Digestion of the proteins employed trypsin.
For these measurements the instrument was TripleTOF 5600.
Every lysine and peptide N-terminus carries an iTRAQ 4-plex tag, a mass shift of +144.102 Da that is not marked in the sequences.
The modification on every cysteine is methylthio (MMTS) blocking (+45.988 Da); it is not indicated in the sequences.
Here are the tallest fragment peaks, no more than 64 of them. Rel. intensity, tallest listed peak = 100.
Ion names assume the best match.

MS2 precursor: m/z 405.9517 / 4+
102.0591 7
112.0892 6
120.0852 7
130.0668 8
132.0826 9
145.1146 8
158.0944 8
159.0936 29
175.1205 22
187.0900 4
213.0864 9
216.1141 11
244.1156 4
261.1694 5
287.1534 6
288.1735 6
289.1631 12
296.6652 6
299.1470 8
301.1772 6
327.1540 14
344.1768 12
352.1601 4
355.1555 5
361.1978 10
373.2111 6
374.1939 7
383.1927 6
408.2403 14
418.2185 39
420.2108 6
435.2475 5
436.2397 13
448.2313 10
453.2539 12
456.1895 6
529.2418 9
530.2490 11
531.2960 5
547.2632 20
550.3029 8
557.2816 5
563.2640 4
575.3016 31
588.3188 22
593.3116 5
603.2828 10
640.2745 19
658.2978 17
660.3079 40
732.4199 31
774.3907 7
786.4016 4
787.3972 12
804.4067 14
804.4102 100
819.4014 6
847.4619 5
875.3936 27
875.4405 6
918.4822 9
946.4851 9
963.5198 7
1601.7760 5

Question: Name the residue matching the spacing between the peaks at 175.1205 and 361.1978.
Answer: The difference is 186.0773, which corresponds to tryptophan (W), residue mass 186.0793.

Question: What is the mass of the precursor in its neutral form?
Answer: 1619.778 Da, obtained as 4 × (m/z − 1.00728).

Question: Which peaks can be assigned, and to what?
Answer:
175.1205: y1
361.1978: y2
418.2185: y3
547.2632: y4
289.1631: b2
296.6652: b4(2+)
804.4102: b6
875.4405: b7
946.4851: b8
158.0944: y1-NH3
344.1768: y2-NH3
529.2418: y4-H2O
658.2978: y5-NH3
575.3016: b4-NH3
786.4016: b6-H2O
787.3972: b6-NH3
261.1694: a2
408.2403: a3
213.0864: int PD
159.0936: Imm-W

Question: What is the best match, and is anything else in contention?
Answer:
- GSFRPDAAQEGWR [0.99]

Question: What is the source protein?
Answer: Dienelactone hydrolase family protein (DN052_14775, A0A2W1JZP9), residues 216 to 228.

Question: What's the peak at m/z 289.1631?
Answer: m/z 289.1631 is due to b2, that is, the first 2 residues (GS), charge 1+.

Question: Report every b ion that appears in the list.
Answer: b2, b4, b6, b7 and b8.

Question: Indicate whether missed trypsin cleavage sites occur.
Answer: No site was missed.